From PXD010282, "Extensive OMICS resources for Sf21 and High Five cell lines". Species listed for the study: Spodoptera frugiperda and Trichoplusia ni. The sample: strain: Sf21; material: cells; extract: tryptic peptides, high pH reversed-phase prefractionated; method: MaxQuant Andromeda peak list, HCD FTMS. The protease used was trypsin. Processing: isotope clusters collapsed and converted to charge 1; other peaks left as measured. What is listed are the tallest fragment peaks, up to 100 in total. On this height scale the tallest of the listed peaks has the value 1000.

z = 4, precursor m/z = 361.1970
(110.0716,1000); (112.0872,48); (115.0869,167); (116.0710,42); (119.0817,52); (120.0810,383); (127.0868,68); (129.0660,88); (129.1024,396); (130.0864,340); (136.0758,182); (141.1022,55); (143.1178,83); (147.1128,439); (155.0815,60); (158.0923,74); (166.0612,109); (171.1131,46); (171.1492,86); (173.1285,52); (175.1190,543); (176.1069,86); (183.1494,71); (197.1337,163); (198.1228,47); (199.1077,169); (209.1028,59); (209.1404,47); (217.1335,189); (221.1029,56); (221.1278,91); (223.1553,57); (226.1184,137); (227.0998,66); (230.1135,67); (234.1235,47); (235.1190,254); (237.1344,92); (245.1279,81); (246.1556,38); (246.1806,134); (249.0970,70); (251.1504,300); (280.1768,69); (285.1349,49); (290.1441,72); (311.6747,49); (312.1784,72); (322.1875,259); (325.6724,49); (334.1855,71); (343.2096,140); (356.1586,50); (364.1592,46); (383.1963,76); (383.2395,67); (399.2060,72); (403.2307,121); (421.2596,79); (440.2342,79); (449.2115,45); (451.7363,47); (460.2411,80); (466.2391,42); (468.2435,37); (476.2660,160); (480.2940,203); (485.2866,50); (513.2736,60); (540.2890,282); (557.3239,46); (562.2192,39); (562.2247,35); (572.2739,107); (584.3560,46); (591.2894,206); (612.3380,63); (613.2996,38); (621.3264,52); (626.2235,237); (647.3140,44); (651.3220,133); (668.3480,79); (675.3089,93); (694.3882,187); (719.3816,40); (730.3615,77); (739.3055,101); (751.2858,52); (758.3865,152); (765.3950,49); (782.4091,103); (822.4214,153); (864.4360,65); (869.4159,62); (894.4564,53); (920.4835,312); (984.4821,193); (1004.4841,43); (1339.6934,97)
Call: IHAVQAGPQHIDR (secure)
Elemental formula: C62H100N22O18
Calculated monoisotopic mass: 1440.7586 Da
Intensity explained: 31%
Cleavages seen: 10 of 12
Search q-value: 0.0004
Taxon: Spodoptera frugiperda
Precursor neutral mass: 1440.759 Da
Fragment assignments: imm. H (110.0716); imm. R-NH3 (112.0872); y1-NH3+ (158.0923); y1+ (175.1190); a2+ (223.1553); int. AGP (226.1184); b2+ (251.1504); y2+ (290.1441); b3+ (322.1875); y5-H2O++ (325.6724); y3+ (403.2307); b4+ (421.2596); y4+ (540.2890); int. PQHID (591.2894); y5-NH3+ (651.3220); y5+ (668.3480); y6+ (765.3950); y7+ (822.4214); y9-NH3+ (1004.4841)